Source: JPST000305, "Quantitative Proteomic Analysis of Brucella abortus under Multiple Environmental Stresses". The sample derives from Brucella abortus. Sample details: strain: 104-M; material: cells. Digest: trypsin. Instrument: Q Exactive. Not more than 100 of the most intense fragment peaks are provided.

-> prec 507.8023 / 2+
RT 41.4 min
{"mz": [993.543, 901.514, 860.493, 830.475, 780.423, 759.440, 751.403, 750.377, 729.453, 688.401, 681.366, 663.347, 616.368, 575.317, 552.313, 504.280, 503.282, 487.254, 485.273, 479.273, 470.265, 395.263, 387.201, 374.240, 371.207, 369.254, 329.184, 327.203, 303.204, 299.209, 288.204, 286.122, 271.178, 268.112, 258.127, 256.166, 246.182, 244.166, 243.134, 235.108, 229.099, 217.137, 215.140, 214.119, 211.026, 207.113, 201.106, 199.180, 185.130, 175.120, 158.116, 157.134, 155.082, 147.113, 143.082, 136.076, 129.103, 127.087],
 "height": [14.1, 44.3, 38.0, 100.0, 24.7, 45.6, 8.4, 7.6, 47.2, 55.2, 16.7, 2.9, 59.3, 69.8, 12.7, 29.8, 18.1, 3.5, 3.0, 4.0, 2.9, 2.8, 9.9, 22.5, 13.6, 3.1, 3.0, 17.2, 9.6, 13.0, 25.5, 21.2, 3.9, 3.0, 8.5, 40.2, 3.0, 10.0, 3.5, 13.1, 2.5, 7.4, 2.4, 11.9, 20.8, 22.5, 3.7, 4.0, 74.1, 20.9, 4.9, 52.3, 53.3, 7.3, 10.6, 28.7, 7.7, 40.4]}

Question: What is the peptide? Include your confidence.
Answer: IAAALASEIR
Chance of being right: 99%

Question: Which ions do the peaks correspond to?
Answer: 143.082 is int AA | 157.134 is a_2 | 175.120 is y_1 | 185.130 is b_2 | 214.119 is int AAA | 215.140 is int EI-CO | 243.134 is int EI | 256.166 is b_3 | 271.178 is y_2-NH3 | 288.204 is y_2 | 299.209 is a_4 | 327.203 is b_4 | 487.254 is y_4-NH3 | 504.280 is y_4 | 575.317 is y_5 | 688.401 is y_6 | 759.440 is y_7 | 830.475 is y_8 | 901.514 is y_9
Likely interfering peptide: GPMIIEAGVK/2 at m/z 507.79, with 147.113 is y_1 | 155.082 is b_2 | 246.182 is y_2 | 286.122 is b_3 | 303.204 is y_3 | 374.240 is y_4 | 503.282 is y_5 | 616.368 is y_6 | 729.453 is y_7 | 860.493 is y_8